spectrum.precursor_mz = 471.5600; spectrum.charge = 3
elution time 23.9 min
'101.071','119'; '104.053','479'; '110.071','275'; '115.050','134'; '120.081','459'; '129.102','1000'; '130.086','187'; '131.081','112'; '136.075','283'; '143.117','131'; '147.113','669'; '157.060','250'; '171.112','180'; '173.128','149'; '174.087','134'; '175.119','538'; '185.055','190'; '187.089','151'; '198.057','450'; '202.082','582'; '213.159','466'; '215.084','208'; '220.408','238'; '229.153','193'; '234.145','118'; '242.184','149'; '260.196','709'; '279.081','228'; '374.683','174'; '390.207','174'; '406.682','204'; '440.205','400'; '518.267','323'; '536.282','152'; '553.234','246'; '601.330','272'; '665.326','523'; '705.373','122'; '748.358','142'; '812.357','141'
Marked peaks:
147.113	y1 +K
234.145	y2 +S
705.373	y6
202.082	b2 +SN
129.102	y1-18
130.086	y1-17
185.055	b2-17
174.087	a2
120.081	immonium F
Plausible peptides: {"SNFSNSADDIKSK": 0.90}
Molecular formula: C58H93N17O24
Calculated monoisotopic mass: 1411.6579 Da
Mass error: +0.2 ppm
Share of listed intensity explained: 30%
Bonds covered: 4 of 12
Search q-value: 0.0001
Source protein: Chromobox protein homolog 5 (CBX5, P45973)
Residues the ladder does not order: S1-N2, F3-A7, D8-K11

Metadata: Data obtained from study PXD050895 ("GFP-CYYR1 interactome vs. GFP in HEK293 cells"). The analysed material came from Homo sapiens. The peptides come from proteins digested with trypsin. Peptides were fragmented with HCD and the spectra were recorded on Q Exactive HF-X.